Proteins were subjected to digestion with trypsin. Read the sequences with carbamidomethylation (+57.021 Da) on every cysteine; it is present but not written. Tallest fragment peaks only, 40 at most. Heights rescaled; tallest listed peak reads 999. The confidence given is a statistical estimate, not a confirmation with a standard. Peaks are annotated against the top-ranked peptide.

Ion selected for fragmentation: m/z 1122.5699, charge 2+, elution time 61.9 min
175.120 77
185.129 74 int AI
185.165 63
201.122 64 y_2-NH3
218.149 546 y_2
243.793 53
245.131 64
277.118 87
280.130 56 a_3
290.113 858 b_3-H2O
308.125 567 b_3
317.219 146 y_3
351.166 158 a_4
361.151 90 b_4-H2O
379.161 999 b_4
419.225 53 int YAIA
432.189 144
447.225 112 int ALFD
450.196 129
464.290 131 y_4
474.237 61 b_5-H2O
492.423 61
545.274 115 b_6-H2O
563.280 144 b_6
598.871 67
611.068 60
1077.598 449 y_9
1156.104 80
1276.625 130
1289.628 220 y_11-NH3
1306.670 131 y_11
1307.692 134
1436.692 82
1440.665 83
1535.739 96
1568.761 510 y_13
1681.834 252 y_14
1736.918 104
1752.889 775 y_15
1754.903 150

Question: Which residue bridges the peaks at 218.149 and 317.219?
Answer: The gap is 99.070, which matches valine (V), residue mass 99.068.

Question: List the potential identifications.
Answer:
1) GSYAIALFDNDNRETIFVAK (99%)

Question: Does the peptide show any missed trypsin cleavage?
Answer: 1, located after R13.

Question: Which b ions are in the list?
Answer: b3, b4 and b6.

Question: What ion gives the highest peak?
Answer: m/z 379.161 is due to b_4, that is, the first 4 residues (GSYA), charge 1+.